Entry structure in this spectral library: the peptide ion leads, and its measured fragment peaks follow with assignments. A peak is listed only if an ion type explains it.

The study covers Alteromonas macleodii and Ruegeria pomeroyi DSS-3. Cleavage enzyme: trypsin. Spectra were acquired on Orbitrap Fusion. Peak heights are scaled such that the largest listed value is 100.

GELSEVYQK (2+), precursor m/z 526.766
159.076 89 a2+
173.129 12 internal LS-CO
183.113 10 internal LS-H2O
187.071 100 b2+
189.087 7 internal SE-CO
199.071 5 internal SE-H2O
201.123 21 internal LS
217.082 33 internal SE
229.118 7 internal EV
235.144 6 internal VY-CO
257.161 26 y2-H2O+
258.144 42 y2-NH3+
263.138 6 internal VY
272.159 5 a3+
275.171 34 y2+
292.129 32 internal YQ
298.140 5 internal SEV-H2O
300.155 9 b3+
312.155 14 internal ELS-H2O
316.150 41 internal SEV
330.166 13 internal ELS
391.197 11 internal VYQ
429.236 8 internal LSEV
438.235 62 y3+
479.214 10 internal SEVY
537.303 34 y4+
648.336 7 y5-H2O+
666.345 28 y5+
735.367 6 y6-H2O+
736.356 8 y6-NH3+
753.377 98 y6+
866.461 39 y7+
P(correct): 99%

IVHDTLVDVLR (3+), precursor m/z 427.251
158.092 7 y1-NH3+
175.119 34 y1+
185.165 7 a2+
187.107 14 internal VD-CO
213.159 4 b2+
215.102 12 internal VD
237.134 7 internal VH
253.093 21 internal HD
271.176 15 y2-NH3+
283.650 2 b5++
288.203 23 y2+
314.171 2 internal VDV
332.209 2 b3-H2O+
336.130 9 internal HDT-H2O
350.218 11 b3+
352.161 6 internal VHD
354.140 11 internal HDT
370.244 2 y3-NH3+
387.271 44 y3+
453.209 4 internal VHDT
465.246 11 b4+
467.221 5 internal HDTL
484.287 2 y4-H2O+
485.273 5 y4-NH3+
502.298 100 y4+
538.299 5 a5+
548.282 18 b5-H2O+
566.293 33 b5+
601.366 25 y5+
651.382 4 a6+
661.366 12 b6-H2O+
679.376 16 b6+
930.525 2 y8+
P(correct): 99%

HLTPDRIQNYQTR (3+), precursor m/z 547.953
158.092 17 y1-NH3+
175.119 100 y1+
223.155 76 a2+
251.150 79 b2+
539.791 31 y8++
645.831 31 y10++
696.355 92 y11++
752.895 71 y12++
809.394 13 y6+
P(correct): 99%